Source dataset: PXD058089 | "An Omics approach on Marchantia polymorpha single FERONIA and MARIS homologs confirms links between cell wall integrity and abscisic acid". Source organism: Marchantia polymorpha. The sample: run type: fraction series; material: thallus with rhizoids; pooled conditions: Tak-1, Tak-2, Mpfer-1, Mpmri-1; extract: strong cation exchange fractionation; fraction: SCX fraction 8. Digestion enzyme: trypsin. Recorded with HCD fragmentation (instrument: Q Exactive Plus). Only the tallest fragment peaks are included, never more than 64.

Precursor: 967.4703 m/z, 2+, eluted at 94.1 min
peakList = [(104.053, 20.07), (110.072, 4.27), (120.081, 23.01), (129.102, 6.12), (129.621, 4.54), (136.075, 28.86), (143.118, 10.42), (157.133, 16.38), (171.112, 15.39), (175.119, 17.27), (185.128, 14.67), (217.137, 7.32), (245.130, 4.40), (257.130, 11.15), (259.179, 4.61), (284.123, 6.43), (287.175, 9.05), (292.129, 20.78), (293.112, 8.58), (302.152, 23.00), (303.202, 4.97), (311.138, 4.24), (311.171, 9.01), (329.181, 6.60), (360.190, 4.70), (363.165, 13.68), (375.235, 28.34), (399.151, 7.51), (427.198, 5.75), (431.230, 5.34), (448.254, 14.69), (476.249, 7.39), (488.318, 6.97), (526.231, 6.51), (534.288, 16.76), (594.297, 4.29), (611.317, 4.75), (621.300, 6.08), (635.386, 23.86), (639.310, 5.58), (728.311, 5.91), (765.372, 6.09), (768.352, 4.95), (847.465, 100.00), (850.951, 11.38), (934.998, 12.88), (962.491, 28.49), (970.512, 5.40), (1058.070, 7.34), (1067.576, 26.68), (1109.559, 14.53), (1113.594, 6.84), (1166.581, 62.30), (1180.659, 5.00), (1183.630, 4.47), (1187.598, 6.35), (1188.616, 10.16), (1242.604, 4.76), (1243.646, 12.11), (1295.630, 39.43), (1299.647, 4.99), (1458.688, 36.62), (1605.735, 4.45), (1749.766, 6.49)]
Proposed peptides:
1. ALSGFYEGFDPDFISIR	secure, 99%
Mods: none | Calculated mass: 1932.9258 Da | Mass error: +0.1 ppm | Matched intensity: 61% | Cleavages seen: 12 of 16 | Neutral mass: 1932.926 Da | Termini: one end was not made by the enzyme | Residues whose order the peaks leave open: A1-L2, S3-G4, P11-D12, S15-I16
Assignments: immonium F = 120.08, immonium Y = 136.08, a2 = 157.13, y1 = 175.12, b2 = 185.13, int. SGF = 292.13, int. YE = 293.11, int. FY = 311.14, b4-18 = 311.17, b4 = 329.18, y3 = 375.24, a5 = 448.25, b5 = 476.25, y4 = 488.32, a6 = 611.32, b6-18 = 621.30, y5 = 635.39, b6 = 639.31, b7 = 768.35, y7 = 847.47, y8 = 962.49, y9 = 1109.56, y10 = 1166.58, y11 = 1295.63, y12 = 1458.69